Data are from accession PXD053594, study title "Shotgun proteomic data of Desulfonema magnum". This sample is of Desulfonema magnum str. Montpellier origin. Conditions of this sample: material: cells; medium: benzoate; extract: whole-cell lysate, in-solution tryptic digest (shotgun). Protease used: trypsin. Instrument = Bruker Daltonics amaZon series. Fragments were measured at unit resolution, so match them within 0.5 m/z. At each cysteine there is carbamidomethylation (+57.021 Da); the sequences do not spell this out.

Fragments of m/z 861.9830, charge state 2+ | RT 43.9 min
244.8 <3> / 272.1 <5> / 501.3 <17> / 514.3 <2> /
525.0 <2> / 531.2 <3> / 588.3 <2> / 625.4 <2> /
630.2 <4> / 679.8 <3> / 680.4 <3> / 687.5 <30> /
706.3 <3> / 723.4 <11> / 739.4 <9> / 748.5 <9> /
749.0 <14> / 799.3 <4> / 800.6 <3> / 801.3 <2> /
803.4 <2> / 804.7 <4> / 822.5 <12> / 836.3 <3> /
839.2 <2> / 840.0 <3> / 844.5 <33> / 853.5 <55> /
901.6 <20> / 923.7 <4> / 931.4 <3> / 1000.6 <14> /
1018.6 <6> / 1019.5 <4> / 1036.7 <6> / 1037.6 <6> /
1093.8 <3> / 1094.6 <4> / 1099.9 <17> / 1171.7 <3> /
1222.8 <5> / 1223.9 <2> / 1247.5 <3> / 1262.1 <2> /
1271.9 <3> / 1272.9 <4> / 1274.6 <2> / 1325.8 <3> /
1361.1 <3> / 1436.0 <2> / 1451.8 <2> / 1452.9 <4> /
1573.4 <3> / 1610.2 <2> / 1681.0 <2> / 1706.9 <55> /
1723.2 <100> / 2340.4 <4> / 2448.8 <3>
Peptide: INHSTAVVTLGETKPR
Confidence: 0.99
Calculated monoisotopic mass: 1721.9424 Da | Explained intensity: 34% | From protein: Indolepyruvate oxidoreductase subunit IorA (iorA2, A0A975BQ53)
Peaks accounted for: y2 (272.1); y4 (501.3); y6 (687.5); y7 (800.6); y8 (901.6); y9 (1000.6); y10 (1099.9); y12 (1271.9); y13(2+) (679.8); y14(2+) (748.5); b7 (723.4); b8 (822.5); b9 (923.7); b10 (1036.7); b11 (1093.8); b12 (1222.8); b14 (1451.8); y14-H2O(2+) (739.4); b7-NH3 (706.3); b10-H2O (1018.6); b12 iso1 (1223.9)